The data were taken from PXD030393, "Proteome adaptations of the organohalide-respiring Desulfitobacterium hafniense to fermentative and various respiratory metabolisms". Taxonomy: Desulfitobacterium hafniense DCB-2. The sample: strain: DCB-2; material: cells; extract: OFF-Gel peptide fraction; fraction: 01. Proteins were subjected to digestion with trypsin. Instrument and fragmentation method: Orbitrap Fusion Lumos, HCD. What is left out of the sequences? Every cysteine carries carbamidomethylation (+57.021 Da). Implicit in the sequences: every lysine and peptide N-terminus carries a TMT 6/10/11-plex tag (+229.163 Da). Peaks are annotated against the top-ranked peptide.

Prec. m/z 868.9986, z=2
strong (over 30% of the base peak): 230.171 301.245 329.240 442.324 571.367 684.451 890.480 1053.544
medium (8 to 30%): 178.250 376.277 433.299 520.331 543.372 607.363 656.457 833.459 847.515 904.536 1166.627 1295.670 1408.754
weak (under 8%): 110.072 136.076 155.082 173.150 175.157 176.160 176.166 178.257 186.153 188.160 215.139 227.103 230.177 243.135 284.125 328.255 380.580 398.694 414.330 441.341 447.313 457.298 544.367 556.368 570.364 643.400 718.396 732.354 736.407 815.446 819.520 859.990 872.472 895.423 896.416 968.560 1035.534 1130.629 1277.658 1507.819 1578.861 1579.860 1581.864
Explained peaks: 230.171 is tag ion | 571.367 is b3 | 329.240 is b1 | 890.480 is y7 | 1053.544 is y8 | 684.451 is b4 | 301.245 is a1 | 442.324 is b2 | 833.459 is y6 | 607.363 is y4 | 376.277 is y1 | 847.515 is b5 | 1166.627 is y9 | 543.372 is a3 | 433.299 is y2 | 904.536 is b6 | 520.331 is y3 | 1408.754 is y11 | 1295.670 is y10 | 656.457 is a4 | 819.520 is a5 | 414.330 is a2 | 243.135 is internal IE | 215.139 is internal IE-CO | 736.407 is y5 | 1130.629 is b8 | 136.076 is immonium Y | 872.472 is y7-H2O | 227.103 is internal PE | 718.396 is y5-H2O | 155.082 is internal GP | 1035.534 is y8-H2O | 815.446 is y6-H2O | 1277.658 is y10-H2O | 284.125 is internal GPE | 859.990 is precursor-H2O++
Match: VIEIYGPESSGK [99%]
PTMs: only the fixed ones
Theoretical neutral mass: 1735.9762 Da
Error: +3.7 ppm
Explained intensity: 86%
Bond coverage: 11 of 11
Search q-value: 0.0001
Protein match: Protein RecA (recA, B8G068)
Taxon: Desulfitobacterium hafniense
Stretches of unproven order: none